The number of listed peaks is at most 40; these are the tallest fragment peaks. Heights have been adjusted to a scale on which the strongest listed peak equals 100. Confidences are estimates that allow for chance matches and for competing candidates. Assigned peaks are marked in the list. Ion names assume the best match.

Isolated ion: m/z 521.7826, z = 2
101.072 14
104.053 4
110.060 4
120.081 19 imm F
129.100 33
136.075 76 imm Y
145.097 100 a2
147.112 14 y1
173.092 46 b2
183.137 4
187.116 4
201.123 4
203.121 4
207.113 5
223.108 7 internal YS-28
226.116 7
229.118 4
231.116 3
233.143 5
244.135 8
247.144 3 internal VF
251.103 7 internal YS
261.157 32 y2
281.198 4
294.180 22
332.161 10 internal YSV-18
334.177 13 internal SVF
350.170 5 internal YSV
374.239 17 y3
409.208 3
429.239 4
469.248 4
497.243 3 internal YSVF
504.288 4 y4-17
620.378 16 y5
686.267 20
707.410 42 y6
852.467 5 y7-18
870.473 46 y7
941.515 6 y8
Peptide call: TAYSVFLNK 0.99
Chemical formula: C49H75N11O14
Calculated monoisotopic mass: 1041.5495 Da
Mass error: +1.1 ppm
Backbone bonds with an ion: 7 of 8
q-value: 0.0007
Observed mass: 1041.551 Da

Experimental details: The digest was prepared with trypsin.